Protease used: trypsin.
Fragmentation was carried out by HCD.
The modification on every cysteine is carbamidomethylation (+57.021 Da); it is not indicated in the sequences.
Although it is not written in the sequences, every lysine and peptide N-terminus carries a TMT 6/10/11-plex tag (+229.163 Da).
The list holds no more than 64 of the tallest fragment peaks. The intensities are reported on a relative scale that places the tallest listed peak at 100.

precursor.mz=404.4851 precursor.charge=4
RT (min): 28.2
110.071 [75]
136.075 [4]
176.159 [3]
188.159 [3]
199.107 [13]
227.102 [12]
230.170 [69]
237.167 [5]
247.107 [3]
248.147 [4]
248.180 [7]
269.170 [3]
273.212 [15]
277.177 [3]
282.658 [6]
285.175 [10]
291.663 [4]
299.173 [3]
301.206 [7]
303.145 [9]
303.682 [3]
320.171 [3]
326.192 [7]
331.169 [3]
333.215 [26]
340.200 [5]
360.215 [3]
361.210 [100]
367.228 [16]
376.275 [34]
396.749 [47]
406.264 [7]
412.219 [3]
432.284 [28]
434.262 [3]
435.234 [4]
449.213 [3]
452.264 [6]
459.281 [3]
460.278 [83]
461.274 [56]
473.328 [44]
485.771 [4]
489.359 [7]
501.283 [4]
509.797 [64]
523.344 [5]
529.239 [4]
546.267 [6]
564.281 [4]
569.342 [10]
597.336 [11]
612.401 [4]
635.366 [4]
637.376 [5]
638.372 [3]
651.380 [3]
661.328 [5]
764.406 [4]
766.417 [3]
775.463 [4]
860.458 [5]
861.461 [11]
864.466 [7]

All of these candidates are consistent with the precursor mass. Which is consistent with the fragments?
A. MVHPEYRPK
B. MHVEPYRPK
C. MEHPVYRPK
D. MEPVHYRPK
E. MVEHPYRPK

The answer is A, MVHPEYRPK.

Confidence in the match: 0.99
Explained peaks: Imm-H = 110.071, Imm-Y = 136.075, internal PE-CO = 199.107, internal PE = 227.102, intact tag = 230.170, y2 2+ = 237.167, b3 2+ = 299.173, internal YR = 320.171, a1 = 333.215, y6 3+ = 340.200, b1 = 361.210, y1 = 376.275, y4 2+ = 396.749, b5 2+ = 412.219, a2 = 432.284, internal EYR = 449.213, y5-H2O 2+ = 452.264, b2 = 460.278, y5 2+ = 461.274, y2 = 473.328, y6-NH3 2+ = 501.283, y6 2+ = 509.797, internal PEYR = 546.267, a3 = 569.342, b3 = 597.336, y3-NH3 = 612.401, y4-NH3 = 775.463